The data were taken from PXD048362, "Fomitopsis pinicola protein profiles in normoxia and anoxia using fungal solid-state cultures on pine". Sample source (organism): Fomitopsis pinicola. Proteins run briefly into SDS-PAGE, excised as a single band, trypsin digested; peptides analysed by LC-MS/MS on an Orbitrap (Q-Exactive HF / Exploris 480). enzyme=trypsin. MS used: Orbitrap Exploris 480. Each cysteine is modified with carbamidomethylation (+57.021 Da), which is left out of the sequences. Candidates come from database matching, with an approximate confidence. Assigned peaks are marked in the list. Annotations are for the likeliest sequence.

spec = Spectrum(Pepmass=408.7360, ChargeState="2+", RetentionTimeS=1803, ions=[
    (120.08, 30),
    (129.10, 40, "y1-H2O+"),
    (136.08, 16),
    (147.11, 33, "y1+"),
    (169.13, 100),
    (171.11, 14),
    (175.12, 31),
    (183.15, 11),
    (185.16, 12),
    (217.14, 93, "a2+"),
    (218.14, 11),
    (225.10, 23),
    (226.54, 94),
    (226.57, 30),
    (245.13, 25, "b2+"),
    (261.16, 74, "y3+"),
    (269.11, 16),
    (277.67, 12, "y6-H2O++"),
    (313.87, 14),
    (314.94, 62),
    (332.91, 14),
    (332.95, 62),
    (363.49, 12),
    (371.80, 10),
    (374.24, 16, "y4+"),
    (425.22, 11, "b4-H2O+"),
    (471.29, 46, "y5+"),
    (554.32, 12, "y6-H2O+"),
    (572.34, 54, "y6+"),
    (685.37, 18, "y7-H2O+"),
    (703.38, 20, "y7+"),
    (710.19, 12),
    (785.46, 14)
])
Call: LMTPIGGK
Reliability: 99%
PTMs: none
Elemental formula: C36H65N9O10S
Mass error: -0.1 ppm
Cleavages seen: 6 of 7
Precursor neutral mass: 815.457 Da